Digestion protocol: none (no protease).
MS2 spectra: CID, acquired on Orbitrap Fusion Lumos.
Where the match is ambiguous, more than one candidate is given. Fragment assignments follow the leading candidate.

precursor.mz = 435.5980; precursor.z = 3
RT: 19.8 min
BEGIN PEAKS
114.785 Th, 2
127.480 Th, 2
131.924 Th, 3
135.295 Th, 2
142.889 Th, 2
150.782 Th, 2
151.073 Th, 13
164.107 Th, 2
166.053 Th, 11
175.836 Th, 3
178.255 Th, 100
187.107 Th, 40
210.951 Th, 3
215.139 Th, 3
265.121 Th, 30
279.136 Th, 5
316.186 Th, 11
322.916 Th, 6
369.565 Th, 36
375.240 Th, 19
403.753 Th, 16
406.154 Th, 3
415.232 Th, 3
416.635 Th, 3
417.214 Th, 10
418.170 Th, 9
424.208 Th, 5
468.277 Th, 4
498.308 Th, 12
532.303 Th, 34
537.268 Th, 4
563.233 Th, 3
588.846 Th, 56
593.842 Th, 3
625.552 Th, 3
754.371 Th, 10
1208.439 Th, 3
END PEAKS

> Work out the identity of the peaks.
403.753 [y_6++], 468.277 [y_7++ +E], 532.303 [y_8++ +Q], 588.846 [y_9++ +L], 498.308 [b_8++]

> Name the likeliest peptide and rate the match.
KLQEALRRKY (99%)

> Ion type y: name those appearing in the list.
y6, y7, y8 and y9.

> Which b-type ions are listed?
b8.

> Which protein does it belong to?
Plectin (PLEC, Q15149), residues 877 to 886.